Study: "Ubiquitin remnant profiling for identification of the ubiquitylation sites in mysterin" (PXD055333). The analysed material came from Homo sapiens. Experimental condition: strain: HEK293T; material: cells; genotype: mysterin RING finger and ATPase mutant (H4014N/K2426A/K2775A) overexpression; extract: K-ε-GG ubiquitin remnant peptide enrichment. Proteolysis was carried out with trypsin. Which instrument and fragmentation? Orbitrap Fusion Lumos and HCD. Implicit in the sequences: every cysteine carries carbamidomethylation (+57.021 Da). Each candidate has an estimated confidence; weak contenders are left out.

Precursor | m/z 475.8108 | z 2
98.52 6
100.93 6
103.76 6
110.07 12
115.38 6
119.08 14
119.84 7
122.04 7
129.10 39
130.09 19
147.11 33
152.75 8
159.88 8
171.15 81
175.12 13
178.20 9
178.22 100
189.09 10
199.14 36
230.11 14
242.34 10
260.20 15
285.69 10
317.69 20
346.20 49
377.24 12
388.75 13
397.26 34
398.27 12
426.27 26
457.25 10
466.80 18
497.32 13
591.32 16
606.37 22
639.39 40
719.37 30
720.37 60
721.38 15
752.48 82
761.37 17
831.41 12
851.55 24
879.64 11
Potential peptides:
* VVLK[GG]HLK (high)
Cleavages seen: 6 of 6; Measured neutral mass: 949.607 Da
Ions assigned: y1 at 147.11, y2 at 260.20, y3 at 397.26, y4 at 639.39, y5 at 752.48, y6 at 851.55, y6²⁺ at 426.27, b2 at 199.14, y1-H2O at 129.10, y1-NH3 at 130.09, a2 at 171.15, precursor-H2O²⁺ at 466.80, internal LK[GG]HL at 606.37, immonium H at 110.07